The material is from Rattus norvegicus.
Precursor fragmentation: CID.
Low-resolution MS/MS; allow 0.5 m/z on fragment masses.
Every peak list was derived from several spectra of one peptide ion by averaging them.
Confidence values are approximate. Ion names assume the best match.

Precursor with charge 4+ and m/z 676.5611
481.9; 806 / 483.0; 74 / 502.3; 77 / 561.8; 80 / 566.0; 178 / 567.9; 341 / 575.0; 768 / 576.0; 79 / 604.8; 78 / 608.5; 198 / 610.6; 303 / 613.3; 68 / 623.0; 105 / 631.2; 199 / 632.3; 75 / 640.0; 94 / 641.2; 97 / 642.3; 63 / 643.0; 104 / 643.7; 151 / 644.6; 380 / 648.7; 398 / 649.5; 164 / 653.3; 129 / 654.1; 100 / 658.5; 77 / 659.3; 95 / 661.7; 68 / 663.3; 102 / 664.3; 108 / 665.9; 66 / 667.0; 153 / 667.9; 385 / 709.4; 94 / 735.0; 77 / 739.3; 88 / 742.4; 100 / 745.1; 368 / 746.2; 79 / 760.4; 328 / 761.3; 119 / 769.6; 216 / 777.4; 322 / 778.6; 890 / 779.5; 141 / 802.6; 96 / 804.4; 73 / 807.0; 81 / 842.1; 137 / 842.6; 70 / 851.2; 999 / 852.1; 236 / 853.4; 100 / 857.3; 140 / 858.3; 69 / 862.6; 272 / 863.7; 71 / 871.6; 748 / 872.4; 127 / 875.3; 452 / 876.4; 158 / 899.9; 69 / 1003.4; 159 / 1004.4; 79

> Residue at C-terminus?
Lysine (K).

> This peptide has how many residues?
The peptide is 25 residues long.

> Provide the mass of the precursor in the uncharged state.
The value is 2702.215 Da, the product of (m/z − 1.00728) and 4.

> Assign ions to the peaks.
- 777.4: y7
- 481.9: y9++
- 575.0: y11++
- 709.4: y14++
- 745.1: y15++
- 802.6: y16++
- 851.2: y17++
- 567.9: y17+++
- 610.6: y18+++
- 648.7: y19+++
- 631.2: b5
- 875.3: b7
- 1003.4: b8
- 608.5: b10++
- 778.6: b14++
- 871.6: b16++
- 899.9: b17++
- 613.3: b5-H2O
- 857.3: b7-H2O
- 663.3: b12-H2O++
- 760.4: b6 or y7-NH3
- 876.4: b7 iso1
- 1004.4: b8 iso1

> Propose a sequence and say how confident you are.
ERSEEEDKPDAGPDADGKESTAIEK - 99%

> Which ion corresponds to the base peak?
m/z 851.2 = y17++; the last 17 residues (PDAGPDADGKESTAIEK), charge 2+.

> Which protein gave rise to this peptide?
A-kinase anchor protein 12 (Akap12, Q5QD51), residues 1464 to 1488.

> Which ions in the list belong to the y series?
y7, y9, y11, y14, y15, y16, y17, y18 and y19.